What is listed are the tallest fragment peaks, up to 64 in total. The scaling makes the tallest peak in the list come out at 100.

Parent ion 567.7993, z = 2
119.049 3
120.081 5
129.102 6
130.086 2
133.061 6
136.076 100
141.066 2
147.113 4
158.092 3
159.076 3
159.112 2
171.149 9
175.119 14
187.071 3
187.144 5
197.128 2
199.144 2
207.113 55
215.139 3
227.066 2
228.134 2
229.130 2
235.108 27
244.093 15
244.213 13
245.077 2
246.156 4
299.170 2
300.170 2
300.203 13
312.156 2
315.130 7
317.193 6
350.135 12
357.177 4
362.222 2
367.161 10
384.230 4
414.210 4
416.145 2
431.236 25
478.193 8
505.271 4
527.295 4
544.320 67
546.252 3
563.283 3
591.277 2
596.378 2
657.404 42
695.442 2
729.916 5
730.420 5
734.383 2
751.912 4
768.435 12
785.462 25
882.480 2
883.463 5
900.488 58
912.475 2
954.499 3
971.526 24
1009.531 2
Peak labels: y1 = 175.119, y2 = 246.156, y3 = 317.193, y4 = 431.236, y5 = 544.320, y6 = 657.404, y7 = 785.462, y8 = 900.488, y9 = 971.526, b2 = 235.108, b3 = 350.135, b4 = 478.193, b5 = 591.277, y1-NH3 = 158.092, y2-NH3 = 229.130, y3-NH3 = 300.170, y4-NH3 = 414.210, y5-NH3 = 527.295, y7-NH3 = 768.435, y8-H2O = 882.480, y8-NH3 = 883.463, y9-NH3 = 954.499, a2 = 207.113, a5 = 563.283, AD-CO internal = 159.076, AD internal = 187.071, LN internal = 228.134, DQ internal = 244.093, LNA internal = 299.170, ADQ internal = 315.130, DQI internal = 357.177, Imm-Y = 136.076
Leading candidate: YADQILNAAR
Confidence: near certain, 99%
Modifications: none; Elemental formula: C49H79N15O16; Bonds covered: 9 of 9; Protein: Filopodin, putative (EHI_080740, C4M9P2); Protein positions: 840-849; Observed mass: 1133.584 Da

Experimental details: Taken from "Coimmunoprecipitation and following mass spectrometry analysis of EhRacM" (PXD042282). Sample origin: Entamoeba histolytica HM-1:IMSS. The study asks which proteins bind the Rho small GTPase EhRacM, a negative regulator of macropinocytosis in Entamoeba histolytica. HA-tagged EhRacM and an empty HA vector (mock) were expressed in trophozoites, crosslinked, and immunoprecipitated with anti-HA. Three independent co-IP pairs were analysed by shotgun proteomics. Sample conditions: strain: HM-1:IMSS; material: trophozoites; genotype: HA-EhRacM overexpression; treatment: DSP crosslinking; medium: BIS medium; extract: anti-HA co-immunoprecipitation eluate. Digestion was done with trypsin. Spectra were acquired on Orbitrap Fusion Lumos.